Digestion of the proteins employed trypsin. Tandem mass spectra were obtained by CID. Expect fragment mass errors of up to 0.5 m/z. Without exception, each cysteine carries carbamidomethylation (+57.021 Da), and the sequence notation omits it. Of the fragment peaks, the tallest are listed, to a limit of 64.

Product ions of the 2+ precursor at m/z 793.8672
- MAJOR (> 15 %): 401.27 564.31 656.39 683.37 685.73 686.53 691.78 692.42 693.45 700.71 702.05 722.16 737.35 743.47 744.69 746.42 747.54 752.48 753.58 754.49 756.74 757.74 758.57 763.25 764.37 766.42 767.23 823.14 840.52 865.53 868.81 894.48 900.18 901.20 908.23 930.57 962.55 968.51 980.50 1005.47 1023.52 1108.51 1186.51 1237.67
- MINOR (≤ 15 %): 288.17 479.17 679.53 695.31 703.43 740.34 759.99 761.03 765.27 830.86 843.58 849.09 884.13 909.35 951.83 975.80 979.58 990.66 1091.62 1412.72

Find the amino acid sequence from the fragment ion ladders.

For precursor m/z 793.8672 and charge 2+: neutral mass 1585.720 Da.

y ladder (C-terminus first), start = water + proton (19.018):
y2 288.17: +269.15 = a gap that may be L/I + R (this step gives no order)
y3 401.27: +113.10 = L/I
y4 564.31: +163.04 = Y
y5 693.45: +129.14 = E
y6 764.37: +70.92 = A
y7 865.53: +101.16 = T
y8 980.50: +114.97 = D
y9 1108.51: +128.01 = K/Q
y10 1237.67: +129.16 = E
Taking the last y ion from MH+ leaves 349.06 = a gap that may be W + Y (this step gives no order)

b ladder from the N-terminus, baseline proton = 1.007:
b ion 479.17: +478.16 = residues not identified by this step
b ion 722.16: +242.99 = a gap that may be D + K/Q, or E + N, or G + W, or R + S (this step gives no order)
b ion 823.14: +100.98 = T
b ion 894.48: +71.34 = A
b ion 1023.52: +129.04 = E
b ion 1186.51: +162.99 = Y
b ion 1412.72: +226.21 = a gap that may be E + P, or L/I + L/I (this step gives no order)
Mass difference, last b ion to MH+ minus H2O: 156.00 = R

The complement of y 288.17 lies 113.16 from b 1412.72: L/I

That gives [349.06]E(K/Q)DTAEYLLR; these steps do not settle the rest. L stands for leucine or isoleucine, which have the same mass.

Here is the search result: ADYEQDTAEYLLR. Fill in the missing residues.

ADY accounts for the 349.06 gap (calc. 349.127).
Total: 1585.726 Da calculated, 1585.720 Da from the precursor.

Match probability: 0.99
Fragment matches:
  288.17 y_2
  401.27 y_3
  479.17 b_4
  564.31 y_4
  693.45 y_5
  700.71 y_11²⁺
  722.16 b_6
  746.42 y_6-H2O
  758.57 y_12²⁺
  764.37 y_6
  765.27 y_6 isotope
  823.14 b_7
  865.53 y_7
  894.48 b_8
  980.50 y_8
  1005.47 b_9-H2O
  1023.52 b_9
  1091.62 y_9-NH3
  1108.51 y_9
  1186.51 b_10
  1237.67 y_10
  1412.72 b_12